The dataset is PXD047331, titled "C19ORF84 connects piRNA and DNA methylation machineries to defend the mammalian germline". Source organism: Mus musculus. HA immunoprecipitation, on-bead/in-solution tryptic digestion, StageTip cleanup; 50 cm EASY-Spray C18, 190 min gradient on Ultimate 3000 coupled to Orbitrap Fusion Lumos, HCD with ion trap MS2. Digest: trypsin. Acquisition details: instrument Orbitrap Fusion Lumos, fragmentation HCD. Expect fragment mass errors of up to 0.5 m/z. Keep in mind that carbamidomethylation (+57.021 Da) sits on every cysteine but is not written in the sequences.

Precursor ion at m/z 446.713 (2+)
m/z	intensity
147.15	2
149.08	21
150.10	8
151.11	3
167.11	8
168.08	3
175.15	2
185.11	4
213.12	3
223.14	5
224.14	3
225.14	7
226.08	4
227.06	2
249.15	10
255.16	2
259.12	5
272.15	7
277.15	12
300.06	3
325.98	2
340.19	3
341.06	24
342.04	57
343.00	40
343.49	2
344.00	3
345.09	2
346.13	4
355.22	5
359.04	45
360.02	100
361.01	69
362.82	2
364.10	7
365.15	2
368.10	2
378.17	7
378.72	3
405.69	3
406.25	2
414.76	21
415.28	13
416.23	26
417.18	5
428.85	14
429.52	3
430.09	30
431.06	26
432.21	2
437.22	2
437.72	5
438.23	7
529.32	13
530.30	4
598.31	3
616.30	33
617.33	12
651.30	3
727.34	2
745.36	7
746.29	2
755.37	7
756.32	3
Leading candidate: M[Oxidation]ESLGSPR, probability 99%
Elemental formula: C35H61N11O14S; Monoisotopic mass: 891.4120 Da; Explained intensity: 28%; Measured neutral mass: 891.411 Da
Peak annotations:
359.04,y3
616.30,y6
416.23,y4
529.32,y5
277.15,b2
617.33,y6+i
249.15,a2
272.15,y2
745.36,y7
364.10,b3
259.12,b2-H2O
417.18,y4+i
530.30,y5+i
346.13,b3-H2O
598.31,y6-H2O
727.34,y7-H2O
746.29,y7+i
365.15,b3+i
175.15,y1
255.16,y2-NH3